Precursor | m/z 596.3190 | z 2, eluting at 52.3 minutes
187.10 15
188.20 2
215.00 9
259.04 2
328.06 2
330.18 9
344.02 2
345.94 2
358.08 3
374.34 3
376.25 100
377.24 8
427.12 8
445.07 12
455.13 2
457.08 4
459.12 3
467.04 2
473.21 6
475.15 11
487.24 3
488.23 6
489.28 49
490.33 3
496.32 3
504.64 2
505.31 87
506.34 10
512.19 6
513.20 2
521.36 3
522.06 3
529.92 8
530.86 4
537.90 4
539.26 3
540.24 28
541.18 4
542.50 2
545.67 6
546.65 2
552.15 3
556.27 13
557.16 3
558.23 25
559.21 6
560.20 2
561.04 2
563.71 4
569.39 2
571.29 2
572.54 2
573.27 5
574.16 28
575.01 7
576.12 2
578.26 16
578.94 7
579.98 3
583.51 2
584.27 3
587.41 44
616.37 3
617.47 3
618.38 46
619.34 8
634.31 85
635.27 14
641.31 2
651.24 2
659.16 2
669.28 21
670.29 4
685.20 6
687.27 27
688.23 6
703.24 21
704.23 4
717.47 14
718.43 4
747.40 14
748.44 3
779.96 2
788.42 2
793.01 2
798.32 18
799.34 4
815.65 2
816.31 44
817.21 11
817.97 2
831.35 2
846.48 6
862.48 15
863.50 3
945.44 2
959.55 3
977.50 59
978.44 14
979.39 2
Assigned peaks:
ion	m/z
y1	376.25
y2	505.31
y3	634.31
y4	747.40
y5	862.48
y6	977.50
y6 2+	489.28
b2	215.00
b3	330.18
b4	445.07
b5	558.23
b6	687.27
b7	816.31
y2-H2O	487.24
y2-NH3	488.23
y3-H2O	616.37
b4-H2O	427.12
b5-H2O	540.24
b6-H2O	669.28
b7-H2O	798.32
a2	187.10
parent-H2O 2+	587.41
y1 M+1	377.24
y2 M+1	506.34
b5-H2O M+1	541.18
b5 M+1	559.21
y3 M+1	635.27
b6-H2O M+1	670.29
b6 M+1	688.23
y4 M+1	748.44
b7-H2O M+1	799.34
b7 M+1	817.21
y5 M+1	863.50
y6 M+1	978.44
Ranking:
  TIDDLEEK[TMT6plex] [0.99]
Mods: a TMT 6/10/11-plex tag on K8 | Theoretical neutral mass: 1190.6233 Da | Precursor mass error: +0.1 ppm | Bonds covered: 6 of 7

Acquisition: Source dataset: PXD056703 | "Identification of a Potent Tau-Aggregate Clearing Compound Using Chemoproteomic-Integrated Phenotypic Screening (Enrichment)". The sample was prepared from Homo sapiens. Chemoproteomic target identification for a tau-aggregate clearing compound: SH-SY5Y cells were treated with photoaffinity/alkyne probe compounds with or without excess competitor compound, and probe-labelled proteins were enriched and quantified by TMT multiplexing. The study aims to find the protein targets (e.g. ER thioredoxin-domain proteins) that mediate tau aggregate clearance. Experimental condition: strain: SH-SY5Y; material: cell lysate; extract: streptavidin enrichment of probe-labelled proteins. Protease used: trypsin. Acquisition details: instrument Orbitrap Fusion Lumos, fragmentation CID. The fragment scans are low resolution (about ±0.5 m/z).